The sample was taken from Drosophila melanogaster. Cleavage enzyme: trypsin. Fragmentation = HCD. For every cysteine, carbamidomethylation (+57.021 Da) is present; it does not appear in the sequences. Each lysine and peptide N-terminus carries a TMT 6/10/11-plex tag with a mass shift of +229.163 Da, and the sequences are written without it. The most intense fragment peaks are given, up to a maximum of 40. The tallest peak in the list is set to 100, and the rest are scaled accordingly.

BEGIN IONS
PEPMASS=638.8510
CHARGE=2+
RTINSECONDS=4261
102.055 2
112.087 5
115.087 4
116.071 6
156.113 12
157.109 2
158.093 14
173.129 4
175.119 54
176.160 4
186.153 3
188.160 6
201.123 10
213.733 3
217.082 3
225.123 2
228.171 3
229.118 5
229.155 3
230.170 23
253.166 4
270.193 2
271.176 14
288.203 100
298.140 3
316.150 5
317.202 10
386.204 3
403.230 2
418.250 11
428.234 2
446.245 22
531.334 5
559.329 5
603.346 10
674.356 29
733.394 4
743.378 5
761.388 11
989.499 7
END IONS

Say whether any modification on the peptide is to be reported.
No reportable modification.

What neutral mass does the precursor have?
The neutral mass is 1275.687 Da, from (m/z − 1.00728) × 2.

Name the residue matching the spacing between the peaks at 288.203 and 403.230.
With a residue mass of 115.027, aspartate (D) matches the gap of 115.027.

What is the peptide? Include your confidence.
SEIDSIDLR 0.99

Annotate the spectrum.
175.119 y1, 288.203 y2, 403.230 y3, 603.346 y5, 317.202 b1, 446.245 b2, 559.329 b3, 674.356 b4, 761.388 b5, 989.499 b7, 157.109 y1-H2O, 158.093 y1-NH3, 270.193 y2-H2O, 271.176 y2-NH3, 386.204 y3-NH3, 428.234 b2-H2O, 743.378 b5-H2O, 418.250 a2, 531.334 a3, 733.394 a5, 173.129 internal-SI-CO, 201.123 internal-SI, 229.118 internal-ID, 298.140 internal-IDS-H2O, 316.150 internal-IDS, 102.055 immonium E, 112.087 immonium R-NH3, 230.170 intact tag

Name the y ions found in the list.
y1, y2, y3 and y5.

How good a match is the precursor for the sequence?
A theoretical m/z of 638.8509 puts the error at +0.1 ppm.

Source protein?
RE01362p (SpdS, Q86P04), residues 268 to 276.